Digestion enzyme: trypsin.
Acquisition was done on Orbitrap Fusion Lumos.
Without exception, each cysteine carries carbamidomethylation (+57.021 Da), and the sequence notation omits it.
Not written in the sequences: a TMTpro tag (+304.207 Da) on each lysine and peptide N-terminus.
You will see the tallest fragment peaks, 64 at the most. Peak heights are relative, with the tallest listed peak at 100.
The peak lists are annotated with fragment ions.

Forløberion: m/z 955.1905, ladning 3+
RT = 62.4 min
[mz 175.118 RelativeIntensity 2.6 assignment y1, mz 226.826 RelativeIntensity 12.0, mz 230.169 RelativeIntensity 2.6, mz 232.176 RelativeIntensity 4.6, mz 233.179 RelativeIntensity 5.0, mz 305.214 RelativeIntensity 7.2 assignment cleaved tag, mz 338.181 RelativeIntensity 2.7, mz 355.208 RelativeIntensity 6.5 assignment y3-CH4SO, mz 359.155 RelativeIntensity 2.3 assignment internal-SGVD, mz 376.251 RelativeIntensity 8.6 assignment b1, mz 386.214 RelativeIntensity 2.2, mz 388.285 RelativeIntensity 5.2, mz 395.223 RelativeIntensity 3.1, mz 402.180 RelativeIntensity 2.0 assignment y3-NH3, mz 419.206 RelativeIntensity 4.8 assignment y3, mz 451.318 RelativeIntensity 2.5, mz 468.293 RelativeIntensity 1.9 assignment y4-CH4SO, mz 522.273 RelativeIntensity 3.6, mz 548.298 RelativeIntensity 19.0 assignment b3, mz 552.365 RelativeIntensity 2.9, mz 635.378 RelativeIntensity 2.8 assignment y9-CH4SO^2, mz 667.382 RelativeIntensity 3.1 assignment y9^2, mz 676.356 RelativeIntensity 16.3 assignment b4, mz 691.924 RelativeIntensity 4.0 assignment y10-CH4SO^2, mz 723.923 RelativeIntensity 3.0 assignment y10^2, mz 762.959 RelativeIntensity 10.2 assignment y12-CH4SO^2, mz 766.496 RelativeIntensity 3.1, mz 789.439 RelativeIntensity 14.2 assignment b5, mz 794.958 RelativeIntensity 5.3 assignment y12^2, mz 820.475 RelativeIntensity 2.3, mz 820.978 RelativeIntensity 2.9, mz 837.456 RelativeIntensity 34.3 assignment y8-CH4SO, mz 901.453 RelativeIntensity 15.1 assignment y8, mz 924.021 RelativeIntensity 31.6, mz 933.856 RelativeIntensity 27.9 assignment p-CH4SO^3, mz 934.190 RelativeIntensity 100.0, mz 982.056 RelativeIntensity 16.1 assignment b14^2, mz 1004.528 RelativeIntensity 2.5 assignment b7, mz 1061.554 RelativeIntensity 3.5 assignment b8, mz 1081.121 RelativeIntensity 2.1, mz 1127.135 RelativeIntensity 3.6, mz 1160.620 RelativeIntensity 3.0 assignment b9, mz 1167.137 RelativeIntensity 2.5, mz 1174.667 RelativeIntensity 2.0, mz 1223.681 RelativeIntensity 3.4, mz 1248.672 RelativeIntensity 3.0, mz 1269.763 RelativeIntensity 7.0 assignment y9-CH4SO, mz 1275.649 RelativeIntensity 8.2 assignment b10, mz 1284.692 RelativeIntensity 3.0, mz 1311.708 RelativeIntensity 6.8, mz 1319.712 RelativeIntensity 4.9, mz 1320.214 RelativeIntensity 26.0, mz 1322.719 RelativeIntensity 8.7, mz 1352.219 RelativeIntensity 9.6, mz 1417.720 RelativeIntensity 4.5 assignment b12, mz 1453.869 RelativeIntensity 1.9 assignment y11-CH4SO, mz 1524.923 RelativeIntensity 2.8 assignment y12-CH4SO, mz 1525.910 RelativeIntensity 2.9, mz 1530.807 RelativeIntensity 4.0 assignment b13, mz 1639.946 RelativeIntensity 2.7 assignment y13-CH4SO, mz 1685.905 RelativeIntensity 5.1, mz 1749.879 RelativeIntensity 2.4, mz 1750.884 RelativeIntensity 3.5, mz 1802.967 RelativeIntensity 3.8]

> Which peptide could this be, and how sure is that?
* AGDQIQSGVDAAIKPGNTLPM[Oxidation]R, high, 99%

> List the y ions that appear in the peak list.
y1, y3, y8, y9, y10 and y12.